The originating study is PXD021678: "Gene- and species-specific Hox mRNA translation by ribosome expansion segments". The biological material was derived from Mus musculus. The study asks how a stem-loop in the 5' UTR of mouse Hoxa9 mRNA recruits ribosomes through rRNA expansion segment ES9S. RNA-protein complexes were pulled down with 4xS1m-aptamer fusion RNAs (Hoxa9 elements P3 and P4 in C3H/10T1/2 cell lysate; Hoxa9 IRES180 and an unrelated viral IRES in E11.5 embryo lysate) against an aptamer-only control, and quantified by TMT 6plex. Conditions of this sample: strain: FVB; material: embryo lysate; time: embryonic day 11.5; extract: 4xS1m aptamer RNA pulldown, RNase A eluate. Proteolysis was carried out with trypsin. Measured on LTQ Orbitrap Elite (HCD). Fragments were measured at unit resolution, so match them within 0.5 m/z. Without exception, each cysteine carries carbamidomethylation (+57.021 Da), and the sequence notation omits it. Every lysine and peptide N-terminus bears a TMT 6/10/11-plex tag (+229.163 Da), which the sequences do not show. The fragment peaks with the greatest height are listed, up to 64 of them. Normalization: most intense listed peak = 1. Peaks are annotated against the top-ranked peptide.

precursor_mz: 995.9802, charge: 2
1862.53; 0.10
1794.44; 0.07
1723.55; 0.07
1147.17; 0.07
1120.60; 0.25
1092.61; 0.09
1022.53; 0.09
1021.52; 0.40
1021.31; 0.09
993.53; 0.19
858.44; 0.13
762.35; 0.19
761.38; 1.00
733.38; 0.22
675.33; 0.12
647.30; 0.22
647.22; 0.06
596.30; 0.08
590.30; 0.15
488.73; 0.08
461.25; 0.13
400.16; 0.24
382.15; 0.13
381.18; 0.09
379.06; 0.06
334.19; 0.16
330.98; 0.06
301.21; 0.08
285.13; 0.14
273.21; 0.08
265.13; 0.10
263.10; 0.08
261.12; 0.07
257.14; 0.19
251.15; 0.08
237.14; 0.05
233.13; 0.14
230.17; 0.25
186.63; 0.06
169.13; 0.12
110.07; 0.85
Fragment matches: y6 (675.33) | b1 (301.21) | b2 (461.25) | b3 (590.30) | b4 (647.30) | b5 (761.38) | b6 (858.44) | b7 (1021.52) | b8 (1120.60) | a1 (273.21) | a5 (733.38) | a7 (993.53) | a8 (1092.61) | Imm-H (110.07) | b5 iso1 (762.35) | b7 iso1 (1022.53)
What it could be:
1. ACEGNPYVPVHFDASV [99%]
Modifications: only the fixed ones
Theoretical neutral mass: 1989.9458 Da
Measured neutral mass: 1989.946 Da
Order not fixed by the main ion series: P9-V10, H11-V16